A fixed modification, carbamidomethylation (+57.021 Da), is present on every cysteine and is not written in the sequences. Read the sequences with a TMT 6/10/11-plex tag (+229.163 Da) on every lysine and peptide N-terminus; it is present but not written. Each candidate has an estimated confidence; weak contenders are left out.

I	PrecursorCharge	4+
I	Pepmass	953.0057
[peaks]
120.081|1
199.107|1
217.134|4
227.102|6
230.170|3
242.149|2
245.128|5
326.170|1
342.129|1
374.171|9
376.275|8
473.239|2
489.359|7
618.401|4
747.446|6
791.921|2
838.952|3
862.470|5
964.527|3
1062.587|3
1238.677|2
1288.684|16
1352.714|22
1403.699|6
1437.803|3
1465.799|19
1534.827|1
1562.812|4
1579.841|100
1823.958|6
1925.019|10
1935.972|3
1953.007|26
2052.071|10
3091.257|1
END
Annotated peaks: 120.081 is imm. F; 199.107 is int PE-CO; 217.134 is int PF-CO; 227.102 is int PE; 230.170 is whole tag; 242.149 is int LQ; 245.128 is int PF; 326.170 is int IDP; 342.129 is int DPE; 374.171 is int PFE; 376.275 is y1; 473.239 is int PFEV; 489.359 is y2; 618.401 is y3; 747.446 is y4; 838.952 is b13^2; 862.470 is y5; 1062.587 is y7; 1238.677 is b9; 1288.684 is y9; 1352.714 is b10; 1403.699 is y10; 1437.803 is a11; 1465.799 is b11; 1562.812 is b12-NH3; 1579.841 is b12; 1823.958 is b14; 1925.019 is a15; 1935.972 is b15-NH3; 1953.007 is b15; 2052.071 is b16
Best candidate: LTRPGSSYFNLNPFEVLQIDPEVTDEEIK
Est. probability: 99%
Also possible: none found
Modifications: only the fixed ones
Chemical formula: C167[13C]8H272N38[15N]2O54
Monoisotopic mass: 3807.9977 Da
Intensity explained: 98%
Backbone bonds with an ion: 16 of 28
Protein match: DnaJ homolog subfamily C member 8 (DNAJC8, O75937)
Position in protein: 46-74

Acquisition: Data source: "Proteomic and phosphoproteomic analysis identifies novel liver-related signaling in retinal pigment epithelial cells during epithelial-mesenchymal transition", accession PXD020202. The sample was prepared from Homo sapiens. The study examines early signaling and protein abundance changes during epithelial-mesenchymal transition of human induced pluripotent stem cell-derived retinal pigment epithelium monolayers. EMT was induced by enzymatic dissociation or by co-treatment with TGF-beta and TNF-alpha, and the proteome and phosphoproteome were measured at 1 hour and 12 hours. Ten samples were multiplexed with TMT 10-plex. The sample: strain: hiPSC-derived retinal pigment epithelium (from IMR-90 fibroblast iPSCs); material: cells. The peptides result from digestion with trypsin. MS/MS acquired on Q Exactive. Peaks come from MaxQuant's processed lists, in which most multiply charged fragments are given as 1+.